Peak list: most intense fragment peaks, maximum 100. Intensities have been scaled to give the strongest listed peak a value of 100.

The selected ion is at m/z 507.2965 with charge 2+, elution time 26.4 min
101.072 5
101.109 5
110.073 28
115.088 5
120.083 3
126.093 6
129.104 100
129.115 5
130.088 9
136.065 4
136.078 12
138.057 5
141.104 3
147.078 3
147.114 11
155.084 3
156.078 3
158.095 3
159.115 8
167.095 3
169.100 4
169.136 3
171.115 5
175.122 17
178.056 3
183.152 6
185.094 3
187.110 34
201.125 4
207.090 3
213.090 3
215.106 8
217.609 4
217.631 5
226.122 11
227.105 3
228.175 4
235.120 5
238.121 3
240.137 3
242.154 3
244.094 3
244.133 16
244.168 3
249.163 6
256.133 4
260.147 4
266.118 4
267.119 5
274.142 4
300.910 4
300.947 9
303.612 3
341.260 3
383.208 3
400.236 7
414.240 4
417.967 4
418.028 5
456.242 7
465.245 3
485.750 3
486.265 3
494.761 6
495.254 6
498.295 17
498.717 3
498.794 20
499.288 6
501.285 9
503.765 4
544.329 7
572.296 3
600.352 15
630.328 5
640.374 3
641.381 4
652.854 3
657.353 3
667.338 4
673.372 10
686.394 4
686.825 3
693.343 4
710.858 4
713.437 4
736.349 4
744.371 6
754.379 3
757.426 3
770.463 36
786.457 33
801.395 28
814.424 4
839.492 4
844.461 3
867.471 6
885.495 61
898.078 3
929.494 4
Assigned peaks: 175.122 = y1 +R, 400.236 = y3 +PQ, 501.285 = y4 +T, 600.352 = y5 +V, 713.437 = y6 +I, 770.463 = y7 +G, 885.495 = y8 +N[Deamidated], 244.133 = b2 +KN[Deamidated], 414.240 = b4 +GI, 158.095 = y1-NH3, 383.208 = y3-NH3, 226.122 = b2-H2O, 227.105 = b2-NH3, 101.109 = a1, 498.295 = p-H2O++, 101.072 = imm. Q, 129.115 = imm. R, 498.794 = p-H2O++ M+1
Proposed peptide: KN[Deamidated]GIVTPQR
Conf.: 0.99
PTMs: deamidation on N2
Chemical formula: C43H76N14O14
Mass error: +11.7 ppm
Share of listed intensity explained: 30%
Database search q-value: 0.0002
Source protein: M3 family oligoendopeptidase (KII88_02230, A0AB35FXK4)
Residues: 471-479
Taxon: Leuconostoc gelidum
Neutral mass: 1012.578 Da

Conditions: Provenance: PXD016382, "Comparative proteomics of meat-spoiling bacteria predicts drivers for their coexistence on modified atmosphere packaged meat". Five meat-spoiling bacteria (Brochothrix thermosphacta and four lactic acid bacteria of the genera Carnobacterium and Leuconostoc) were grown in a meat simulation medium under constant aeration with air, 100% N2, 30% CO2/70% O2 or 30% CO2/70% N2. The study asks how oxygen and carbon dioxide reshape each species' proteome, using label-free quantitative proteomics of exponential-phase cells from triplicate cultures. Recorded for this sample: material: bacterial cells; medium: meat simulation medium; time: exponential growth phase. Protease: trypsin. Instrument and fragmentation method: Q Exactive HF-X, HCD.